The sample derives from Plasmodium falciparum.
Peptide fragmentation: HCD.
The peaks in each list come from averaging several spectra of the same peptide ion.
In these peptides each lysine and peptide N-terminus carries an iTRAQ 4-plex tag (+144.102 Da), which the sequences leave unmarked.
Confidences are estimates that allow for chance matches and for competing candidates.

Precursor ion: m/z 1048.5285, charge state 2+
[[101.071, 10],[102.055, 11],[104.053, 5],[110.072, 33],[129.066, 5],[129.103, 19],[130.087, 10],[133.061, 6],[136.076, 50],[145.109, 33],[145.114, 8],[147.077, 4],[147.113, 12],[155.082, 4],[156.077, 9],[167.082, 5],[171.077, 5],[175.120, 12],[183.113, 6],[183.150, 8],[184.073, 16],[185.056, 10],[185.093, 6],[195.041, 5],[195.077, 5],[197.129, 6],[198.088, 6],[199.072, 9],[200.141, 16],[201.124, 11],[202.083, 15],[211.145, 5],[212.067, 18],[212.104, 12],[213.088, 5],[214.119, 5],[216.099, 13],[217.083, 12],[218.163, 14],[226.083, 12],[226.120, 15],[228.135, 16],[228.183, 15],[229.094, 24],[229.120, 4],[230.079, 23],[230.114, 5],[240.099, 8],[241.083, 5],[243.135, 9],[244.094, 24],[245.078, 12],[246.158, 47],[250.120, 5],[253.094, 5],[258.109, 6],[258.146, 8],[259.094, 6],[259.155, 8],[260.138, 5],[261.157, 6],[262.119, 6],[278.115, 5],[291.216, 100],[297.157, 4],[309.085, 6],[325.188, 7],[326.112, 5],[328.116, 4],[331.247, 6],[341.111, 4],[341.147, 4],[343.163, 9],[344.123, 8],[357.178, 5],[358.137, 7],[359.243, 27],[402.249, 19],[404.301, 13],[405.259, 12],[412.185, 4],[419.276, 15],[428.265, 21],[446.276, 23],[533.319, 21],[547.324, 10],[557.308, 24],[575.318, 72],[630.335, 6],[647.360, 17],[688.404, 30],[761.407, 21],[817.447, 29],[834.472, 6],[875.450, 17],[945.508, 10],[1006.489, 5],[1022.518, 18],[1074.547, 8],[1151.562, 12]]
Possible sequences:
1. TISELEQEFNNNNQK, almost certain
Molecular formula: C83[13C]6H142N24[15N]2O32
Calculated monoisotopic mass: 2095.0425 Da
Matched intensity: 54%
Order not shown by the fragments: none
Fragment assignments:
101.071,immonium Q
102.055,immonium E
145.109,intact tag
183.113,internal IS-H2O
199.072,internal SE-H2O
201.124,internal IS
217.083,internal SE
218.163,a1
229.094,internal NN
230.114,internal EQ-CO
240.099,internal EQ-H2O
243.135,internal EL
246.158,b1
258.109,internal EQ
262.119,internal FN
291.216,y1
331.247,a2
359.243,b2
402.249,y2-NH3
419.276,y2
428.265,b3-H2O
446.276,b3
533.319,y3
547.324,a4
557.308,b4-H2O
575.318,b4
630.335,y4-NH3
647.360,y4
688.404,b5
761.407,y5
817.447,b6
875.450,y6
945.508,b7
1022.518,y7
1074.547,b8
1151.562,y8